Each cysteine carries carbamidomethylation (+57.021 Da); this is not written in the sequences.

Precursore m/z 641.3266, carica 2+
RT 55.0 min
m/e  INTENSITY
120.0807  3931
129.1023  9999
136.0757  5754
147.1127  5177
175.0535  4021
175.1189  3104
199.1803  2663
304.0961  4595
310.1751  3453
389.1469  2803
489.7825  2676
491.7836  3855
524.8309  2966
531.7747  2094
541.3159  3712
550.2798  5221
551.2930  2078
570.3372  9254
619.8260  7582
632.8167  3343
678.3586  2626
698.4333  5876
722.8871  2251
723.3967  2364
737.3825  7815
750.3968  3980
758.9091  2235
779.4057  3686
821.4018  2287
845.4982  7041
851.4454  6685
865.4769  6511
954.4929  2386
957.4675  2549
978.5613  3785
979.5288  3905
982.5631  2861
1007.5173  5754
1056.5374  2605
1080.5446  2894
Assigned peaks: 147.1127 -> y(1) +K, 310.1751 -> y(2) +Y, 737.3825 -> y(6), 865.4769 -> y(7) +K, 978.5613 -> y(8) +L, 489.7825 -> y(8)^2, 175.0535 -> b(1) +(+43.01)-M, 304.0961 -> b(2) +E, 129.1023 -> y(1)-18, 632.8167 -> parent-17^2, 136.0757 -> immonium Y
Proposed peptides: {"(+43.01)-MELKADQLYK": "85%"}
Modified residues: carbamylation on the N-terminus; Mass error: -3.8 ppm; Share of listed intensity explained: 34%; Bonds covered: 6 of 9; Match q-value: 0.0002; Observed mass: 1280.639 Da

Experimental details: Sampled organism(s): Mus musculus. Experimental condition: material: kidney; time: adult; extract: 80S ribosome (monosome) proteins. Protease: trypsin. MS/MS on Orbitrap Fusion Lumos, fragmentation by HCD.